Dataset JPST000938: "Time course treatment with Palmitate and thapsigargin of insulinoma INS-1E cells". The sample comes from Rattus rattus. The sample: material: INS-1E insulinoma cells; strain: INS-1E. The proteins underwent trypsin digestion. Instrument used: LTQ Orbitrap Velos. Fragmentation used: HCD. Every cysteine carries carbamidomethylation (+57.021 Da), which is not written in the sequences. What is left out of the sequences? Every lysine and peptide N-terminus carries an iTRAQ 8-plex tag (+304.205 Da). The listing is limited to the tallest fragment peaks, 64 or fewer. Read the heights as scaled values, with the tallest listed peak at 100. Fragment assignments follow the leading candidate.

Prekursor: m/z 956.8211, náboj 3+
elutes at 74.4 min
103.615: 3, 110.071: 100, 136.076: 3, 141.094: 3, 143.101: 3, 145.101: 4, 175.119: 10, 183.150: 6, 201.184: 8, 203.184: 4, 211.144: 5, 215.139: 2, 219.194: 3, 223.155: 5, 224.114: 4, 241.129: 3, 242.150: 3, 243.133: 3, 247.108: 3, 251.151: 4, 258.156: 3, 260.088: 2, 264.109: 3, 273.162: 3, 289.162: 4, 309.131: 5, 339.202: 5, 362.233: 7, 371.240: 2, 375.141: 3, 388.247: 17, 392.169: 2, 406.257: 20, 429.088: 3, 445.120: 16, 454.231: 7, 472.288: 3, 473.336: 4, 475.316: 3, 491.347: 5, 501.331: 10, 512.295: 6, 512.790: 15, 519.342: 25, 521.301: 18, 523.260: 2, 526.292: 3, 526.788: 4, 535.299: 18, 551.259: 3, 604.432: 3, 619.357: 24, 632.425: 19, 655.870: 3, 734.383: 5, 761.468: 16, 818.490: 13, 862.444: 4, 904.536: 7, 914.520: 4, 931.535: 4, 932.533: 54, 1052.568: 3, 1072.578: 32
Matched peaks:
* 175.119 = y1 +R
* 406.257 = b1 +T
* 519.342 = b2 +I
* 632.425 = b3 +L
* 761.468 = b4 +E
* 818.490 = b5 +G
* 932.533 = b6 +N
* 535.299 = b7^2 +H
* 655.870 = b9^2 +IQ
* 258.156 = y2-64
* 371.240 = y3-64
* 472.288 = y4-64
* 619.357 = y5-64
* 734.383 = y6-64
* 862.444 = y7-64
* 1072.578 = y9-64
* 501.331 = b2-18
* 914.520 = b6-18
* 1052.568 = b7-17
* 526.292 = b7-18^2
* 526.788 = b7-17^2
* 491.347 = a2
* 604.432 = a3
* 904.536 = a6
* 183.150 = internal PL-28
* 211.144 = internal PL
* 215.139 = internal TL
* 223.155 = internal HI-28
* 242.150 = internal IQ
* 243.133 = internal LE
* 251.151 = internal HI
* 260.088 = internal SGD
* 309.131 = internal GNH
* 339.202 = internal PLQ
* 454.231 = internal DPLQ
* 110.071 = imm. H
* 136.076 = imm. Y
Interpretation: TILEGNHIQYSGDPLQDFTLM[Oxidation]R [90%]
Mods: oxidation on M21 | Molecular formula: C119[13C]7H198N33[15N]O40S | Precursor error: -0.5 ppm | Bond coverage: 9 of 21 | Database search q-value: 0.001 | Order taken from the database: I8-Q9, Y10-M21